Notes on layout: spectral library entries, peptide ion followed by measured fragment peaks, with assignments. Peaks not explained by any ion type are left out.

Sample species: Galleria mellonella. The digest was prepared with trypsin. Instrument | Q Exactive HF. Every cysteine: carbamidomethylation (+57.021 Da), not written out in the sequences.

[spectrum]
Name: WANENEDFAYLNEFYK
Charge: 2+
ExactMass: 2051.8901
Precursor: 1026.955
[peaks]
1. peak 226.083 / 271 (int(NE-H2O))
2. peak 230.129 / 491 (a2)
3. peak 244.093 / 593 (int(NE))
4. peak 258.124 / 348 (b2)
5. peak 277.119 / 203 (int(EF))
6. peak 310.176 / 696 (y2)
7. peak 334.141 / 183 (int(DFA))
8. peak 372.167 / 426 (b3)
9. peak 391.161 / 266 (int(NEF))
10. peak 457.246 / 594 (y3)
11. peak 568.278 / 185 (y4-H2O)
12. peak 586.294 / 357 (y4)
13. peak 683.310 / 291 (y5-NH3)
14. peak 700.331 / 999 (y5)
15. peak 727.266 / 227 (b6-NH3)
16. peak 813.420 / 881 (y6)
17. peak 976.480 / 950 (y7)
18. peak 1047.514 / 727 (y8)
19. peak 1194.589 / 697 (y9)
20. peak 1309.615 / 398 (y10)
21. peak 1310.621 / 586 (y10 M+1)
Probability: 99%

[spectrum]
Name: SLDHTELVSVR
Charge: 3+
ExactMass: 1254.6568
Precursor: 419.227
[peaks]
1. peak 201.124 / 95 (b2)
2. peak 225.098 / 116 (int(DH-CO))
3. peak 239.115 / 56 (int(HT))
4. peak 253.094 / 440 (int(DH))
5. peak 257.161 / 64 (y2-NH3)
6. peak 274.187 / 103 (y2)
7. peak 336.131 / 96 (int(DHT-H2O))
8. peak 344.193 / 93 (y3-NH3)
9. peak 354.144 / 73 (int(DHT))
10. peak 361.220 / 999 (y3)
11. peak 453.208 / 82 (b4)
12. peak 460.289 / 601 (y4)
13. peak 461.762 / 105 (y8-H2O++)
14. peak 462.254 / 62 (y8-NH3++)
15. peak 470.767 / 60 (y8++)
16. peak 483.185 / 70 (int(DHTE))
17. peak 519.274 / 85 (y9-H2O++)
18. peak 528.281 / 54 (y9++)
19. peak 536.245 / 98 (b5-H2O)
20. peak 554.259 / 109 (b5)
21. peak 573.374 / 243 (y5)
22. peak 655.302 / 58 (a6)
23. peak 665.288 / 224 (b6-H2O)
24. peak 683.301 / 306 (b6)
25. peak 702.417 / 187 (y6)
26. peak 778.376 / 76 (b7-H2O)
27. peak 785.456 / 63 (y7-H2O)
28. peak 796.382 / 128 (b7)
29. peak 803.464 / 404 (y7)
Probability: 99%